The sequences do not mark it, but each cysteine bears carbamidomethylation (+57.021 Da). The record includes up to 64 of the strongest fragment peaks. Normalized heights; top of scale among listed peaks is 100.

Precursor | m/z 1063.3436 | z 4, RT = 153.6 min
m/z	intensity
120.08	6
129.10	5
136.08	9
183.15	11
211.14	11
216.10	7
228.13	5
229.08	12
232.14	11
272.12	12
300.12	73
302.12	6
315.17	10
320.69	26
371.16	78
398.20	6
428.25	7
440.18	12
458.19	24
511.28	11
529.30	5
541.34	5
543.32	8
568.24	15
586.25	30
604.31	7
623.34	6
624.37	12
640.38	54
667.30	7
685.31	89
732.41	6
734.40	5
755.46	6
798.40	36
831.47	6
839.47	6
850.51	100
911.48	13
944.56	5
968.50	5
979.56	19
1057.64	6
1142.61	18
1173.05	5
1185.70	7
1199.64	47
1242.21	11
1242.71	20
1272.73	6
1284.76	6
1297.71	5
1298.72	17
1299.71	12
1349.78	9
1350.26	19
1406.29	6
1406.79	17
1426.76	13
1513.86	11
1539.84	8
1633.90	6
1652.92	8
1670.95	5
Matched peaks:
| m/z | ion |
|---|---|
| 136.08 | imm. Y |
| 183.15 | internal PL-CO |
| 211.14 | internal PL |
| 216.10 | internal SQ |
| 228.13 | internal QV |
| 229.08 | b2 |
| 232.14 | y2 |
| 272.12 | a3 |
| 300.12 | b3 |
| 315.17 | internal SQV |
| 320.69 | y6++ |
| 371.16 | b4 |
| 428.25 | internal SQVL |
| 440.18 | b5-H2O |
| 458.19 | b5 |
| 543.32 | y5 |
| 568.24 | b6-H2O |
| 586.25 | b6 |
| 604.31 | internal PLMYV |
| 640.38 | y6 |
| 667.30 | b7-H2O |
| 685.31 | b7 |
| 732.41 | internal PLMYVK |
| 798.40 | b8 |
| 850.51 | y8 |
| 911.48 | b9 |
| 968.50 | b10 |
| 979.56 | y9 |
| 1142.61 | y10 |
| 1199.64 | y11 |
| 1242.21 | y22++ |
| 1242.71 | y22++ M+1 |
| 1297.71 | y23-NH3++ |
| 1299.71 | b25++ |
| 1406.29 | y25++ |
| 1406.79 | y25++ M+1 |
| 1426.76 | y13 |
| 1539.84 | y14 |
| 1652.92 | y15 |
Interpretation: (+42.01)-ADAASQVLLGSGLTILSQPLMYVKVLIQVGYEPLPPTIGR
How sure: 99%
Modifications: acetylation on the N-terminus | Calculated mass: 4249.3436 Da | Error: +0.4 ppm | Intensity explained: 82% | Cleavages seen: 21 of 39

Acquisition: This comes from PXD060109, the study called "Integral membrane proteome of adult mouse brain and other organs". The sample is from Mus musculus. Sample conditions: genotype: wild type; material: heart; extract: integral membrane fraction (carbonate-extracted); time: adult. Protease for the digest: trypsin.